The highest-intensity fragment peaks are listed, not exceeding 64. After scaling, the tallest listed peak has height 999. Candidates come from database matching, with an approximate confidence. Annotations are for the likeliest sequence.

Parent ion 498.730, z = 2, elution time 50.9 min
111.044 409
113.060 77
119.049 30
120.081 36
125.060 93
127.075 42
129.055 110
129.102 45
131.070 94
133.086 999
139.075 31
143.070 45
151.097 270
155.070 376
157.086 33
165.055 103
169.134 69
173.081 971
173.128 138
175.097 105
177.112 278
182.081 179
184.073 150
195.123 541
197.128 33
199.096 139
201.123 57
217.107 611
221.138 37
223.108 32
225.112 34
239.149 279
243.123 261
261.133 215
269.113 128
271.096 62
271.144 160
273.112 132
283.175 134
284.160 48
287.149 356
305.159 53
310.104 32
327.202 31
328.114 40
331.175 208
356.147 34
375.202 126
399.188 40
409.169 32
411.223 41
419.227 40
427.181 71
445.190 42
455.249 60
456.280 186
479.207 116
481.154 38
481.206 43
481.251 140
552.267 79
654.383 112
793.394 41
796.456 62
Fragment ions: y1 = 182.081, y2 = 269.113, y5 = 552.267, b4-H2O = 427.181, b4 = 445.190, b3-H2O = 328.114, y3 = 356.147
Possible identities:
- EESVPVSSY	0.90
Mods: none; Molecular formula: C43H65N9O18; Matched intensity: 6%; Backbone bonds with an ion: 4 of 8; Protein match: Uncharacterized aarF domain-containing protein kinase 2 (ADCK2, Q7Z695); Residues: 403-411; Organism: Homo sapiens; Order not fixed by the main ion series: E1-V4, P5-V6

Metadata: Sampled organism(s): Homo sapiens. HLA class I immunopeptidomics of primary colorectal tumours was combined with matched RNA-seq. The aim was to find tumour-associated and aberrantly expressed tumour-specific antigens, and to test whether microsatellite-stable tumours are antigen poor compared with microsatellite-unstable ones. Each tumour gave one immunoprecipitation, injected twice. Sample details: material: primary tumor tissue (sigmoid colon); clinical group: colon adenocarcinoma; extract: HLA class I peptides (W6/32 immunoprecipitation). The peptides went into the measurement without being digested by a protease. The mass spectrometer used for acquisition was Orbitrap Ascend.